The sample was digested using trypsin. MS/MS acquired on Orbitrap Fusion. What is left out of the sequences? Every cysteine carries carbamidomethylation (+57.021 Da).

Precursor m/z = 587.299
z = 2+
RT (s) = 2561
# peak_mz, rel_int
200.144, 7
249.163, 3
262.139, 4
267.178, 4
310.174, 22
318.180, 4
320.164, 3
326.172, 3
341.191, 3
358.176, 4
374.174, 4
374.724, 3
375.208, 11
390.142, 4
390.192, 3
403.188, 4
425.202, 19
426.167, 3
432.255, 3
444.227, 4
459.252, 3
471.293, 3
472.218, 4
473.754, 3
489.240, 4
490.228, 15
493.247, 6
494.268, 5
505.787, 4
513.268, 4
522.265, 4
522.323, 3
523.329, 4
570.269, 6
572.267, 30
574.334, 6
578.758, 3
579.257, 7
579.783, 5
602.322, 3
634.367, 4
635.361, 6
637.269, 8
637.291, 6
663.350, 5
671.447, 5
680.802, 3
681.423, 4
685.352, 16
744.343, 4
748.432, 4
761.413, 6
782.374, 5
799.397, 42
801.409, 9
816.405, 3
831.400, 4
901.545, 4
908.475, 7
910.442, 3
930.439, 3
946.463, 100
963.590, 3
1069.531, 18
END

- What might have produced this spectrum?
  NIFNIFDYK - 99%

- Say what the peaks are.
  y_7	946.463
y_6	799.397
y_4	572.267
y_2	310.174
y_3	425.202
y_5	685.352
internal NIFD	490.228
a_5	574.334
y_6-NH3	782.374
internal FNIF	522.265
b_3-NH3	358.176
b_4-NH3	472.218
b_4	489.240
internal FDY	426.167
b_5	602.322

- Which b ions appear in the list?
  b4 and b5.